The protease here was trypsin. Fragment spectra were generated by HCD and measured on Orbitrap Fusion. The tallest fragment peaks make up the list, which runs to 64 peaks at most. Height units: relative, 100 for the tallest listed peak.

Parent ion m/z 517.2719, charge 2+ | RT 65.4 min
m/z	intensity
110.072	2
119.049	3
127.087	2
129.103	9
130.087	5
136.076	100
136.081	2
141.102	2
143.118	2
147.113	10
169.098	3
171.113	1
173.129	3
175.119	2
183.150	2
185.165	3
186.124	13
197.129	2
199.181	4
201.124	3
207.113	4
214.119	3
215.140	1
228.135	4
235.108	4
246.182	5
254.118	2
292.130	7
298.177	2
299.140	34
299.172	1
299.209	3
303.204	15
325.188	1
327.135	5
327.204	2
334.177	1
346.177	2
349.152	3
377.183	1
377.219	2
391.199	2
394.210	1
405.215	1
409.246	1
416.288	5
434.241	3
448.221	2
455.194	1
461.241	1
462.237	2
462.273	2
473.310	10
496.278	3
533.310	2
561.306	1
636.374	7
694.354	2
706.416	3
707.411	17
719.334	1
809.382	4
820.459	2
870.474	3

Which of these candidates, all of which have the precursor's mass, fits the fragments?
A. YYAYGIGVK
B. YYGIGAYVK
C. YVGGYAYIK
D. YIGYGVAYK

Chosen: A (YYAYGIGVK). In terms of matched b and y ions, the counts are 9 for A, 6 for B, 3 for C and 3 for D.

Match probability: 0.99
Assigned peaks:
y1: 147.11
y2: 246.18
y3: 303.20
y4: 416.29
y5: 473.31
y6: 636.37
y7: 707.41
y8: 870.47
b2: 327.14
y1-H2O: 129.10
y1-NH3: 130.09
a2: 299.14
int GI-CO: 143.12
int GI: 171.11
int YA-CO: 207.11
int GIG: 228.14
int YA: 235.11
int AYG: 292.13
int GIGV: 327.20
int YGI: 334.18
int YGIG: 391.20
int AYGI: 405.22
int YAYG: 455.19
imm. Y: 136.08